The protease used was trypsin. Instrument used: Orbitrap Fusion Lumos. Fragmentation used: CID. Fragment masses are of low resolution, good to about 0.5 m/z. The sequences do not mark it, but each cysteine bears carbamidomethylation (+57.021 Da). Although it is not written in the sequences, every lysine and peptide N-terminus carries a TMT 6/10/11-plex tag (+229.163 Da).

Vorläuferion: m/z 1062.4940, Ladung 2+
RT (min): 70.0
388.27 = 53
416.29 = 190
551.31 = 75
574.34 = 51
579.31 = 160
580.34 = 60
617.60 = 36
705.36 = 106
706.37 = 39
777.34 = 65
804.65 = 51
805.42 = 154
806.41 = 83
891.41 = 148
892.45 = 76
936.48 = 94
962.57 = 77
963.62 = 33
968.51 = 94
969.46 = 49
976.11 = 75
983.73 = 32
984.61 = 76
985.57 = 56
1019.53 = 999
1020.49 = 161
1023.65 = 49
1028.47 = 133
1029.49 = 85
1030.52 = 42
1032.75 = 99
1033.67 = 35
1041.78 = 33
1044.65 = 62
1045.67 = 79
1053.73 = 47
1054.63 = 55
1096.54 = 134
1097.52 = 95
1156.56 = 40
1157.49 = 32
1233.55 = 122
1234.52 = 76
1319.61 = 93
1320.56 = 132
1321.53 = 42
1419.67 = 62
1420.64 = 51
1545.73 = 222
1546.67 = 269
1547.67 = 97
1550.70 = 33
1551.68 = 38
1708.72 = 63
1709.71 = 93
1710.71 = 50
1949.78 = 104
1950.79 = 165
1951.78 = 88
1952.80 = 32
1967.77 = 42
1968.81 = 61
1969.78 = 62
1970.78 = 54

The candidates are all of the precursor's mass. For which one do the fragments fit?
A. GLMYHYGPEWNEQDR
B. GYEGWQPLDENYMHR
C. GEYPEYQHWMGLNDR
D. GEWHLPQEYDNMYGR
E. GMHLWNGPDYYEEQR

GEYPEYQHWMGLNDR, option C. Series b and y, matched ions: 3 for A, 3 for B, 19 for C, 3 for D and 3 for E.

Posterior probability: 99%
Marked peaks:
y5 574.34
y6 705.36
y7 891.41
y8 1028.47
y9 1156.56
y10 1319.61
y12 1545.73
y13 1708.72
b2 416.29
b3 579.31
b5 805.42
b6 968.51
b7 1096.54
b8 1233.55
b9 1419.67
b10 1550.70
b14 1949.78
a2 388.27
a3 551.31
a5 777.34
p-H2O²⁺ 1053.73
b3 iso1 580.34
y6 iso1 706.37
b5 iso1 806.41
y7 iso1 892.45
b6 iso1 969.46
y8 iso1 1029.49
b7 iso1 1097.52
y9 iso1 1157.49
b8 iso1 1234.52
b9 iso1 1420.64
b10 iso1 1551.68